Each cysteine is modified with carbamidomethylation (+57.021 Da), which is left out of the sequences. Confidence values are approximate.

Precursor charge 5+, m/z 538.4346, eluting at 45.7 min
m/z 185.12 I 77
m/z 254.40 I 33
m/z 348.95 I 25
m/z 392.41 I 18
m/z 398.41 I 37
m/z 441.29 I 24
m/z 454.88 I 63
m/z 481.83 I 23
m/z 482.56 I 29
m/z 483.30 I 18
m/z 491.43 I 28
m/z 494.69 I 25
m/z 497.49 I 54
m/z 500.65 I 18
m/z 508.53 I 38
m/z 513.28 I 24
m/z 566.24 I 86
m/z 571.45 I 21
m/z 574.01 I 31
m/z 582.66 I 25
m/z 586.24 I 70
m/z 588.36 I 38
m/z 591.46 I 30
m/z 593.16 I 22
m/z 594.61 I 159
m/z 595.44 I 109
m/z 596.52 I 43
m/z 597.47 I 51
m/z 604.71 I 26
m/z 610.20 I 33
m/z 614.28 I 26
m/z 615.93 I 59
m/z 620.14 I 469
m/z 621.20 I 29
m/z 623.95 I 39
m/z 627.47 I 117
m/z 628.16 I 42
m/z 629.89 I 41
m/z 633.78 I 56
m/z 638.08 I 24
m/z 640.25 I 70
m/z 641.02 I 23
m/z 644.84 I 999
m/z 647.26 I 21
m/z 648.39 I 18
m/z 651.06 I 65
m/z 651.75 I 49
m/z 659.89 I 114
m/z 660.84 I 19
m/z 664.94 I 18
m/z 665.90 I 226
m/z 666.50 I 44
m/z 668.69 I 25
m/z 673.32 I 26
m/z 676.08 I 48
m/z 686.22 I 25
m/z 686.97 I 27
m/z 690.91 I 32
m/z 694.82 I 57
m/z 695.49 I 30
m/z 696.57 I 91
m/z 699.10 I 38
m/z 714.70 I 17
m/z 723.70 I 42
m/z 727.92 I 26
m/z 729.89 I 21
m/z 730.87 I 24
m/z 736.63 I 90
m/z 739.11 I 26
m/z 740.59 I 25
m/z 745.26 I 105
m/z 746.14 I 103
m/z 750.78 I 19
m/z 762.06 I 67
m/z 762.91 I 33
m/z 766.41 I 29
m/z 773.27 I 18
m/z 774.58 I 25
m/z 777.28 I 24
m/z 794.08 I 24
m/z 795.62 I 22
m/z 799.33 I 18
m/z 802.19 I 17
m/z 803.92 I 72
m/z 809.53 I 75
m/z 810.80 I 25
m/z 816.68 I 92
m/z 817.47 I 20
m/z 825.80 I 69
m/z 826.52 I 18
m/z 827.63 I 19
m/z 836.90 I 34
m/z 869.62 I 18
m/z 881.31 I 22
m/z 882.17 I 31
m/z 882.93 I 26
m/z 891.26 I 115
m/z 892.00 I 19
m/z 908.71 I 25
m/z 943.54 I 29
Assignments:
745.26  y12++
891.26  y14++ +MC
594.61  y14+++
627.47  y15+++ +V
665.90  y16+++ +D
809.53  b7
908.71  b8 +V
736.63  y12-H2O++
816.68  y13-H2O++
ID: LVRPEVDVMCTAFHDNEETFLK with a calcium ion in place of two protons (+37.947 Da) (unlocalised) (0.90)
Protein match: Albumin (ALB, P02768)
Species: Homo sapiens
Precursor neutral mass: 2687.137 Da

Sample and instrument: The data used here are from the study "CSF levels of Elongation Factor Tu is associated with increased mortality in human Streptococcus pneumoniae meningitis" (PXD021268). The sample material stems from Homo sapiens. Recorded for this sample: material: cerebrospinal fluid; clinical group: pneumococcal meningitis; time: hospital admission, before antibiotics. Digest: trypsin. Precursors were fragmented using CID; instrument: LTQ Orbitrap. Fragments were measured at unit resolution, so match them within 0.5 m/z.